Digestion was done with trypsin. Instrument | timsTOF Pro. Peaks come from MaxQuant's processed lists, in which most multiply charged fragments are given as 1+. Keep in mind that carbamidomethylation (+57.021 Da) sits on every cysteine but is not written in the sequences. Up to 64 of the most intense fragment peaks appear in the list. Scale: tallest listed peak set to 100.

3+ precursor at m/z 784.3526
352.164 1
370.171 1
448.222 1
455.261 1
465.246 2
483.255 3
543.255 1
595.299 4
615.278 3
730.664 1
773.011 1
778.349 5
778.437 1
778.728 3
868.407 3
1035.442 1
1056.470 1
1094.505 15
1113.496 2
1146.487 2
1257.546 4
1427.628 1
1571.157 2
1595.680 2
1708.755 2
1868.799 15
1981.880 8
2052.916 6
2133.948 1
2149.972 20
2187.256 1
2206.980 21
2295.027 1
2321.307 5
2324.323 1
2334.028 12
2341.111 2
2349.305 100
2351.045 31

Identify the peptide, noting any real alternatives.
GSGPALCLCHGFPESWFSWR
Confidence: 99%
Competing matches: -

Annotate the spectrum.
352.164,b5-H2O
370.171,b5
455.261,a6
465.246,b6-H2O
483.255,b6
595.299,y4
778.349,precursor-H2O+++
868.407,y6
1035.442,b10-H2O
1094.505,y8
1257.546,b12
1595.680,y12
1708.755,y13
1868.799,y14
1981.880,y15
2052.916,y16
2149.972,y17
2206.980,y18
2351.045,precursor

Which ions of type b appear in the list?
b5, b6 and b12.

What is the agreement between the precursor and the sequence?
Theory gives m/z 784.3543; the error is then -2.2 ppm.

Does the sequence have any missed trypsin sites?
No missed sites.